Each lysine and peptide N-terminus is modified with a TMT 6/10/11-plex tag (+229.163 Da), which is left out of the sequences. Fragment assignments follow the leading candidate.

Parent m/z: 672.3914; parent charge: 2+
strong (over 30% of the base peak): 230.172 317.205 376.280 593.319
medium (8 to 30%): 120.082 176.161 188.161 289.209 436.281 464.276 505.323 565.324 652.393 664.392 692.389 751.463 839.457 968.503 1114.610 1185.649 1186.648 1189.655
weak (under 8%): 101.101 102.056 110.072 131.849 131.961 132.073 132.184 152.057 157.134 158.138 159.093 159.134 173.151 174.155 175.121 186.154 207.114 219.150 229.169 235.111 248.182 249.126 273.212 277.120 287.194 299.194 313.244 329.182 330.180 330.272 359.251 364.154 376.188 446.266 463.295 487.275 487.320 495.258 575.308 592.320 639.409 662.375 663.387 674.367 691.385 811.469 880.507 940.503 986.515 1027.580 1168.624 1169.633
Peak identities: 376.28 y1 | 505.32 y2 | 652.39 y3 | 751.46 y4 | 880.51 y5 | 1027.58 y6 | 317.21 b1 | 464.28 b2 | 593.32 b3 | 692.39 b4 | 839.46 b5 | 968.50 b6 | 359.25 y1-17 | 446.27 b2-18 | 575.31 b3-18 | 289.21 a1 | 436.28 a2 | 565.32 a3 | 664.39 a4 | 811.47 a5 | 940.50 a6 | 663.39 precursor-18^2 | 249.13 int. FE-28 | 277.12 int. FE | 376.19 int. FEV | 102.06 imm(E) | 120.08 imm(F) | 230.17 intact tag
Matches:
* SFEVFEK, 99%
PTMs: only the fixed ones | Molecular formula: C58[13C]8H100N10[15N]2O17 | Calculated monoisotopic mass: 1342.7538 Da | Mass error: +10.7 ppm | Share of listed intensity explained: 71% | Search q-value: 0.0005 | Measured neutral mass: 1342.768 Da | Order not shown by the fragments: none

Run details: Proteins were subjected to digestion with trypsin. Fragmentation was done with HCD.